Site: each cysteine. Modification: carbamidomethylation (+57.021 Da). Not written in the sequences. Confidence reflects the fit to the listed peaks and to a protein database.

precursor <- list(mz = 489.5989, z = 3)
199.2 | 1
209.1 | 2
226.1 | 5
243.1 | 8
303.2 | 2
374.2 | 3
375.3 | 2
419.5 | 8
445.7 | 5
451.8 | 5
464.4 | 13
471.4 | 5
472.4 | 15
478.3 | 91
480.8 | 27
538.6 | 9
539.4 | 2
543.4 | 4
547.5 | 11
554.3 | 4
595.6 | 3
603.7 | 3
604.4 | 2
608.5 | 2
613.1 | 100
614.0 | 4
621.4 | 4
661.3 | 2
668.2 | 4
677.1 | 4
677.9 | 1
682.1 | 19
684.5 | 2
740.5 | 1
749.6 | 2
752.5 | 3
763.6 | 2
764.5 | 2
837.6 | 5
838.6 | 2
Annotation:
613.1,y10++
547.5,y9++
538.6,y9-H2O++
419.5,y7++
243.1,b2
226.1,b2-NH3
837.6,y7
554.3,y4
677.1,y11++
374.2,b3
838.6,y7 isotope
740.5,y6
Interpretation: NQMQKPSVFFLK
How sure: 99%
Chemical formula: C68H107N17O17S | Theoretical neutral mass: 1465.7752 Da | Explained intensity: 41% | Measured neutral mass: 1465.775 Da | Stretches of unproven order: Q4-K5, S7-V8, F9-K12

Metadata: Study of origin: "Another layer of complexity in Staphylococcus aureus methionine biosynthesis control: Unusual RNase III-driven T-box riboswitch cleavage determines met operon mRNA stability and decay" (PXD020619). The sample is from Staphylococcus aureus subsp. aureus str. Newman. The sample: strain: Newman; material: cells; medium: chemically defined medium without methionine; treatment: methionine addition after methionine deprivation; dose: 10 mM methionine. The digesting enzyme was trypsin. MS2 resolution: low (0.5 m/z tolerance).